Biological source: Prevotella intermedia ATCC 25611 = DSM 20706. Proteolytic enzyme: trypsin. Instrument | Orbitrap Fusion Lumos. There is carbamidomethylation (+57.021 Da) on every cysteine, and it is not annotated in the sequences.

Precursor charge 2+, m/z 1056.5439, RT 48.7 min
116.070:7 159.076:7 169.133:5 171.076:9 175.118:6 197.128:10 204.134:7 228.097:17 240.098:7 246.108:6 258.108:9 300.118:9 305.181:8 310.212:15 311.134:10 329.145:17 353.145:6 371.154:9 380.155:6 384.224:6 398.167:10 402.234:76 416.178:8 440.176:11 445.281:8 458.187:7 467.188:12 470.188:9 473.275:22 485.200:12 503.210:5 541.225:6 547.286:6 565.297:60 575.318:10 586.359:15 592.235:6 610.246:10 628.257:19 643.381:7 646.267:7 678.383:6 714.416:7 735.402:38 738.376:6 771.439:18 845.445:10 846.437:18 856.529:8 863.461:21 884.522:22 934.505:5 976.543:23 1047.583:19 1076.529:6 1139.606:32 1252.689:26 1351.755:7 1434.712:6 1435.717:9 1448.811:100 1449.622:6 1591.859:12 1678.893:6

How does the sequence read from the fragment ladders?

Given a precursor m/z of 1056.5439 and a charge of 2+, the neutral mass equals 2111.073 Da.

y series from the C-terminal end, starting value H2O + H+ (19.018):
y2 204.134: +185.116 = a gap, perhaps G + K
y3 305.181: +101.047 = T
y4 402.234: +97.053 = P
y5 565.297: +163.063 = Y
y6 678.383: +113.086 = L/I
y7 735.402: +57.019 = G
y8 863.461: +128.059 = Q
y9 976.543: +113.082 = L/I
y10 1139.606: +163.063 = Y
y11 1252.689: +113.083 = L/I
y12 1351.755: +99.066 = V
y13 1448.811: +97.056 = P
y14 1591.859: +143.048 = E(+14.02)
y15 1678.893: +87.034 = S
Remainder from the last y ion to MH+: 433.19 = a gap (residues unknown)

From a start of one proton (1.007), the b ions read from the N-terminal end:
b2 159.076: +158.069 = a gap, perhaps A + S, or G + T
b3 246.108: +87.032 = S
b(n) 1434.712: +1188.604 = a gap (residues unknown)

Between the cleavages of b 246.108 and y 1678.893, by the precursor mass: 188.09 = a gap, perhaps S + T

That gives <158.069>S<188.09>SE(me)PVLYLQGLYPT<185.116>; these steps do not settle the rest. L is written for L/I.

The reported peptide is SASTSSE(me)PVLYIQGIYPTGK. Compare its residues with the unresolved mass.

- SA: calculated 158.069, observed 158.069
- TS: calculated 188.080, observed 188.09
- GK: calculated 185.116, observed 185.116
The peptide's calculated mass is 2111.079 Da.

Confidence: 90%
Fragment assignments: 204.13 (y(2) +GK) | 305.18 (y(3) +T) | 402.23 (y(4) +P) | 565.30 (y(5) +Y) | 678.38 (y(6) +I) | 735.40 (y(7) +G) | 863.46 (y(8) +Q) | 976.54 (y(9) +I) | 1139.61 (y(10) +Y) | 1252.69 (y(11) +L) | 1351.76 (y(12) +V) | 1448.81 (y(13) +P) | 1591.86 (y(14) +E(me)) | 1678.89 (y(15) +S) | 159.08 (b(2) +SA) | 246.11 (b(3) +S) | 1434.71 (b(14)) | 384.22 (y(4)-H2O) | 547.29 (y(5)-H2O) | 845.45 (y(8)-H2O) | 846.44 (y(8)-NH3) | 228.10 (b(3)-H2O) | 329.15 (b(4)-H2O) | 416.18 (b(5)-H2O) | 503.21 (b(6)-H2O) | 646.27 (b(7)-H2O) | 169.13 (internal PV-CO) | 197.13 (internal PV) | 310.21 (internal PVL) | 473.28 (internal PVLY) | 586.36 (internal PVLYI) | 714.42 (internal PVLYIQ) | 1435.72 (b(14) isotope)